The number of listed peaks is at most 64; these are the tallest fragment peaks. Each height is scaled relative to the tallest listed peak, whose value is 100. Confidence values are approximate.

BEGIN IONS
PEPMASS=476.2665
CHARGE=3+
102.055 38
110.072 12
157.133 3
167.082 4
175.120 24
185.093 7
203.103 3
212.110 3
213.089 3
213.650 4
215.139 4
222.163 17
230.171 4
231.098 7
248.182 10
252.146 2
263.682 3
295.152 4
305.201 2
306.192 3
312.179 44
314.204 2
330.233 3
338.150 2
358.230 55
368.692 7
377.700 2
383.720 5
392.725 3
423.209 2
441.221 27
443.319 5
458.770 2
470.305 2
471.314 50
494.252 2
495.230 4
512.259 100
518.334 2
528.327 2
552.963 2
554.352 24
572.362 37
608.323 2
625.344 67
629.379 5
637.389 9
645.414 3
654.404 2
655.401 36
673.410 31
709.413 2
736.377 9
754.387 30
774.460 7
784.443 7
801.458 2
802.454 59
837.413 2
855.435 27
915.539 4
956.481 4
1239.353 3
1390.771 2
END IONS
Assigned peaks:
* 512.26 = y4
* 625.34 = y5
* 802.45 = b5
* 358.23 = b1
* 471.31 = b2
* 312.18 = y2
* 102.06 = immonium E
* 572.36 = b3
* 655.40 = b4-18
* 673.41 = b4
* 754.39 = y6
* 441.22 = y3
* 855.44 = y7
* 554.35 = b3-18
* 175.12 = y1
* 110.07 = immonium H
* 736.38 = y6-18
* 231.10 = TE internal
* 185.09 = TT-18 internal
* 784.44 = b5-18
* 774.46 = a5
* 368.69 = y6-18^2
* 443.32 = a2
* 295.15 = y2-17
* 495.23 = y4-17
* 956.48 = y8
* 915.54 = b6
* 230.17 = intact tag
* 215.14 = IT internal
* 203.10 = TT internal
* 330.23 = a1
* 213.09 = TE-18 internal
* 212.11 = y3-18^2
* 645.41 = a4
* 608.32 = y5-17
* 494.25 = y4-18
* 338.15 = AEH internal
* 377.70 = y6^2
* 423.21 = y3-18
Rank 1: (tmt)-QITTELAEHR - 99%
Modifications: a TMT 6/10/11-plex tag on the N-terminus; Calculated mass: 1425.7779 Da; Matched intensity: 89%; Bond coverage: 9 of 9; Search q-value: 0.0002; Neutral mass: 1425.778 Da; Residues whose order the peaks leave open: none

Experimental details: Sample source (organism): Mus musculus. Sample details: material: brain myelin; mixed conditions: wild type and FA2H knockout at 6, 13 and 17 months. The digesting enzyme was trypsin. Instrument = LTQ Orbitrap Velos. Fragment m/z values are singly charged equivalents where a charge could be assigned, and as recorded otherwise.